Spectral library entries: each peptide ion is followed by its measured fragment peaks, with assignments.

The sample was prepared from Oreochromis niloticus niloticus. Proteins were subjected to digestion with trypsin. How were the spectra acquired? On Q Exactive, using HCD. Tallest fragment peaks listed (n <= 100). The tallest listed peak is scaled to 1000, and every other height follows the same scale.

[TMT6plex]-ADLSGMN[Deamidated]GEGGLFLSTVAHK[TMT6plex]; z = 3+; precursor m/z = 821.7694
101.07|59
102.06|86 Imm-E
103.05|64
104.05|149 Imm-M
110.07|442 Imm-H
120.08|1000 Imm-F
136.08|148
143.12|39
145.06|55 internal SG
156.08|51
159.09|35
171.08|36 internal ST-H2O
173.06|37 internal N[Deamidated]G
173.13|54 internal LS-CO
173.15|45
175.12|74
175.16|35
181.11|34 internal AH-CO
183.11|30 internal LS-H2O
183.15|49
187.07|59 internal GE
188.16|61
189.09|34 internal ST
201.12|64 internal LS
209.10|61 internal AH
228.13|69 internal GGL
230.17|824 cleaved tag
233.16|111 internal LF-CO
238.12|30
244.09|63 internal GEG
248.18|282
257.17|278 y2²⁺
261.16|109 internal LF
270.14|45
273.21|42 a1
284.16|49
292.69|110 y3²⁺
301.21|84 b1
302.10|122 internal N[Deamidated]GE
315.26|68
330.18|40 internal FLS-H2O
342.22|66 y4²⁺
343.25|85
348.19|32 internal FLS
359.12|74 internal N[Deamidated]GEG
375.27|34
376.28|911 y1
392.75|90 y5²⁺
414.29|73
416.14|47
416.23|283 b2
435.23|54
436.26|73 y6²⁺
488.73|41
489.36|60
492.81|43 y7²⁺
512.33|32
513.33|693 y2
529.32|156 b3
553.26|60
566.34|45 y8²⁺
572.76|43
581.76|84
583.37|31
584.37|644 y3
598.34|36 b4-H2O
601.27|72
610.28|160
616.35|200 b4
625.81|62
626.32|73
655.36|36 b5-H2O
657.81|37
666.82|36
673.37|299 b5
683.44|225 y4
689.48|50
764.37|46
776.42|81 a6
784.49|198 y5
804.41|484 b6
835.50|37
847.43|43
853.51|35 y6-H2O
871.52|419 y6
874.45|45
878.46|34
919.44|258 b7
976.46|118 b8
984.60|178 y7
1105.50|111 b9
1131.67|104 y8
1162.52|53 b10
1219.55|464 b11
1304.63|63 a12
1332.63|256 b12
1452.71|30
1479.70|102 b13
1484.81|43
1485.81|44
Estimated probability: 0.99

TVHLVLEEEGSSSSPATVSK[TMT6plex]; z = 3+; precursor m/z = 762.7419
101.07|28
102.06|197 Imm-E
110.07|492 Imm-H
111.06|34
112.09|66
115.09|22
117.07|25
120.08|69
133.04|66
136.08|21
138.06|39
139.05|25
141.10|226 internal PA-CO
156.12|23
157.06|84 internal SS-H2O
157.13|33
158.09|21
169.10|284 internal PA
169.13|27
173.09|25 internal AT
173.13|134 a2
173.15|37
175.07|22 internal SS
175.12|173
176.16|38
185.09|69 internal SP
188.16|32
223.16|22 y2-H2O²⁺
226.08|28
230.16|27
230.17|791 cleaved tag
241.08|109 internal EE-H2O
243.13|32 internal LE
247.20|22
248.18|356
251.15|117 internal HL
252.14|165 internal PAT-H2O
256.13|27 internal SPA
259.09|74 internal EE
270.15|174 internal PAT
282.18|31
301.24|68
323.21|40 b6-H2O²⁺
329.24|112
338.18|314 b3
350.22|72 internal VHL
376.28|535 y1
407.25|74 y6-H2O²⁺
416.26|112 y6²⁺
433.29|22
447.31|30
451.27|292 b4
462.31|28
463.28|23
463.31|1000 y2
473.33|30
475.34|39
477.32|22
517.27|21
519.26|28
528.26|40
550.34|265 b5
562.38|288 y3
571.28|27
592.79|28
642.21|21
663.37|23
663.42|468 b6
671.46|37
676.34|22
708.39|29
712.88|24
729.94|67
730.44|97
734.46|105 y5
753.87|37
754.38|78
777.38|24
792.46|145 b7
813.50|39 y6-H2O
829.40|24
831.44|34
831.52|458 y6
850.43|27
898.49|29
918.54|67 y7
921.50|94 b8
941.25|23
965.53|23
1005.57|36 y8
1035.51|28
1050.54|75 b9
1107.56|32 b10
1196.53|56
1349.62|27
1365.63|81
1366.64|86
1367.64|125
1419.66|21
2171.46|24
Estimated probability: 0.99

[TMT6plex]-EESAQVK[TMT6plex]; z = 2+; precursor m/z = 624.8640
100.11|15
101.07|28 Imm-Q
102.06|11 Imm-E
110.07|14
121.18|12
121.29|27
121.40|28
121.51|12
155.13|12
157.13|16
158.13|11
159.13|31
167.06|35
173.15|71
175.12|24
175.16|65
176.16|72
186.15|45
188.16|67
225.04|47
229.17|35
230.15|11
230.17|1000 cleaved tag
239.09|61
248.18|55
273.21|32
295.10|10
299.06|14
301.21|34
313.24|26
330.27|13
331.22|152 a1
331.25|10
359.21|331 b1
376.28|506 y1
416.23|52
460.26|97 a2
475.35|201 y2
487.25|12
488.26|259 b2
490.32|31
545.80|11
546.30|27
547.30|57 a3
557.28|15 b3-H2O
575.29|134 b3
585.40|12 y3-H2O
586.38|35 y3-NH3
589.39|10
603.40|119 y3
609.86|24
615.35|15
615.86|121 precursor-H2O²⁺
616.35|122 precursor-NH3²⁺
618.33|38 a4
628.32|12 b4-H2O
646.33|180 b4
659.32|14
663.35|36
674.44|91 y4
716.32|11
746.39|65 a5
758.39|32
761.47|174 y5
774.39|327 b5
832.47|13
845.46|36 a6
873.45|158 b6
890.45|13
890.52|155 y6
891.46|61
891.53|33
1002.55|11
1018.54|33
1019.56|90
1072.57|31
1073.57|72
1076.58|56
1089.58|51
1090.59|370
1091.60|608
Estimated probability: 0.99

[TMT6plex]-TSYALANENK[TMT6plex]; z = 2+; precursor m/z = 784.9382
105.22|16
110.07|38
115.09|18
118.92|16
119.20|19
136.07|34 Imm-Y
138.05|29
143.08|30
144.06|17
156.12|19
156.74|17
157.13|19
168.07|19
171.08|42
173.15|133
175.12|74
175.16|41
176.16|63
186.15|42
187.61|20
188.16|34
209.66|19
223.11|20
230.17|1000 cleaved tag
242.11|19
248.18|289
256.14|29
275.10|20
285.38|19
287.19|32
303.22|82 a1
313.24|29
315.26|22
331.22|148 b1
370.17|21
376.28|259 y1
418.25|147 b2
418.27|19
446.76|19
470.31|22
473.33|37
484.26|22
484.30|74
490.32|98 y2
518.85|21
526.85|37
540.85|27
553.32|75 a3
558.35|21
563.30|24 b3-H2O
581.31|100 b3
619.36|30 y3
621.18|21
624.36|26
652.35|234 b4
676.83|19
721.41|42
733.40|136 y4
762.42|31
765.44|130 b5
775.93|24 precursor-H2O²⁺
776.43|96 precursor-NH3²⁺
804.44|156 y5
836.47|129 b6
917.52|38 y6
932.46|23
950.51|34 b7
951.50|26
967.60|25
988.56|78 y7
1151.62|32 y8
1193.59|27 b9
1211.60|26
1238.65|34 y9
1280.79|24
1322.67|29
1339.70|30
1340.70|33
1393.70|30
1395.72|33
1411.73|98
1412.74|141
1413.75|188
1415.73|27
Estimated probability: 0.99

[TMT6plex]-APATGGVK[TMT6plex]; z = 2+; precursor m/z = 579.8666
100.10|15
100.10|14
111.29|25
111.40|13
141.10|73 internal PA-CO
158.13|15
158.14|22
169.10|90 internal PA
173.15|12
175.16|63
176.16|80
186.15|13
188.16|91
229.17|23
229.19|18
230.17|1000 cleaved tag
270.15|38 internal PAT
272.21|19
273.21|569 a1
300.21|24
301.21|865 b1
327.17|12 internal PATG
376.28|265 y1
384.19|27 internal PATGG
398.26|29 b2
420.76|36 y7-H2O²⁺
429.77|63 y7²⁺
432.26|12
441.30|36 a3
455.26|25
469.30|61 b3
475.34|48 y2
483.26|22 internal PATGGV
501.30|13
532.37|67 y3
533.31|18
542.35|12 a4
557.85|14
570.35|51 b4
570.86|33 precursor-H2O²⁺
589.39|166 y4
627.37|26 b5
629.36|12
684.39|43 b6
690.44|171 y5
701.40|110
755.46|25 a7
761.47|81 y6
783.46|48 b7
801.47|24
840.52|20 y7-H2O
844.47|12
857.53|24
858.53|749 y7
929.56|112
983.58|20
1000.60|51
1001.60|558
Estimated probability: 0.99